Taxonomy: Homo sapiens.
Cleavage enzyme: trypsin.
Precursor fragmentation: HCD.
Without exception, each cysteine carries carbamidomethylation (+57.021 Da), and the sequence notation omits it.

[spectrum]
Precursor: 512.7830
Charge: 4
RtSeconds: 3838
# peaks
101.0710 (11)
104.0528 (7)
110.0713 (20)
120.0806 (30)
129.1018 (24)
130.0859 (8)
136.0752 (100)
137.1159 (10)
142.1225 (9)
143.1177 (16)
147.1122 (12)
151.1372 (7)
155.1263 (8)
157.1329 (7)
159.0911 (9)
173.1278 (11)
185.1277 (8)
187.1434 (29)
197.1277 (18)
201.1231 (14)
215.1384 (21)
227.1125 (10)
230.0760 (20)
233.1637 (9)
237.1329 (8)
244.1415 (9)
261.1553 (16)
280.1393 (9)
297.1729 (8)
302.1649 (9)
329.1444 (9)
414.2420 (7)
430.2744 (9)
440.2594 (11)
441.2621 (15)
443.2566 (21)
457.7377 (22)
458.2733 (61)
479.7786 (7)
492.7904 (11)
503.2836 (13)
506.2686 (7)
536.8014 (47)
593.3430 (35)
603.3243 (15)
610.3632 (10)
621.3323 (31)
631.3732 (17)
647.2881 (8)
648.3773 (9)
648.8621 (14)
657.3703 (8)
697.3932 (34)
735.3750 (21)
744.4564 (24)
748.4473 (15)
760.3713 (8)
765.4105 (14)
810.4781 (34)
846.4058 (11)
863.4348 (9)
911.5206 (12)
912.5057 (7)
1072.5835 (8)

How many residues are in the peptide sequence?
Number of residues: 17.

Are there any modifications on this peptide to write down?
Nope.

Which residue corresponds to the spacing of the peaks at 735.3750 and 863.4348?
The spacing of 128.0598 matches glutamine (Q), whose residue mass is 128.0586.

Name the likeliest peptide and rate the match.
1. SRLTYNQINDVIKEINK | 99%

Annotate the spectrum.
* 136.08 = immonium Y
* 458.27 = b4
* 536.80 = y9²⁺
* 593.34 = y10²⁺
* 621.33 = b5
* 187.14 = int LT-CO
* 129.10 = y1-H2O
* 744.46 = y6
* 215.14 = int LT
* 735.38 = b6
* 230.08 = int ND
* 197.13 = int LT-H2O
* 631.37 = y5
* 261.16 = y2
* 603.32 = b5-H2O
* 648.86 = y11-NH3²⁺
* 503.28 = y4
* 147.11 = y1
* 440.26 = b4-H2O
* 846.41 = b7-NH3
* 101.07 = immonium Q
* 227.11 = b2-NH3
* 863.43 = b7
* 648.38 = y11-H2O²⁺
* 302.16 = b5-H2O²⁺
* 244.14 = b2
* 430.27 = a4
* 329.14 = int NDV
* 1072.58 = y9
* 657.37 = y11²⁺
* 130.09 = y1-NH3
* 479.78 = y8²⁺

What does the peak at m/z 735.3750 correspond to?
It is b6 at m/z 735.3750: the first 6 residues (SRLTYN), charge 1+.

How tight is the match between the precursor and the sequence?
A theoretical m/z of 512.7838 puts the error at -1.6 ppm.

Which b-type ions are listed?
b2, b4, b5, b6 and b7.